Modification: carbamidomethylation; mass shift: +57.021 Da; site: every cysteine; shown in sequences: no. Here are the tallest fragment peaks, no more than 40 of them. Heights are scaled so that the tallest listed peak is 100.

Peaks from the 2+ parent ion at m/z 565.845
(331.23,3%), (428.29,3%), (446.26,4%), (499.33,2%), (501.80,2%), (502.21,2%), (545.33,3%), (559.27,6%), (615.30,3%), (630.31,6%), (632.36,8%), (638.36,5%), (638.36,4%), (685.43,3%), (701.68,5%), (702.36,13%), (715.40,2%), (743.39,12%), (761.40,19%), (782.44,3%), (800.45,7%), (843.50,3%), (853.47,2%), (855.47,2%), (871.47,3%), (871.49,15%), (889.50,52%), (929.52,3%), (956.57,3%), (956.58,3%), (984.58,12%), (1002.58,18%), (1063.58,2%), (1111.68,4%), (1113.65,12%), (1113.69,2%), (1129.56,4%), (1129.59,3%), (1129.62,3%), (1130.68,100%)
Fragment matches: 331.23 (y3+); 446.26 (y4+); 499.33 (b4+); 501.80 (y9++); 545.33 (y5+); 632.36 (y6+); 685.43 (b6+); 743.39 (y7-H2O+); 761.40 (y7+); 782.44 (b7-H2O+); 800.45 (b7+); 843.50 (a8+); 853.47 (b8-H2O+); 871.49 (b8+); 889.50 (y8+); 956.58 (a9+); 984.58 (b9+); 1002.58 (y9+); 1130.68 (p+)
Interpretation: KIKESVDALK (0.99)
Formula: C50H91N13O16
Bonds covered: 9 of 9
Residues whose order the peaks leave open: none

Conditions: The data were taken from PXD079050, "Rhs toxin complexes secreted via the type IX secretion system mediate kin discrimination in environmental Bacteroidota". The sample material stems from Chryseobacterium nematophagum. Experimental condition: material: culture supernatant (secreted proteins); time: overnight culture; extract: TCA precipitation. For digestion, trypsin was used. Spectra from timsTOF HT.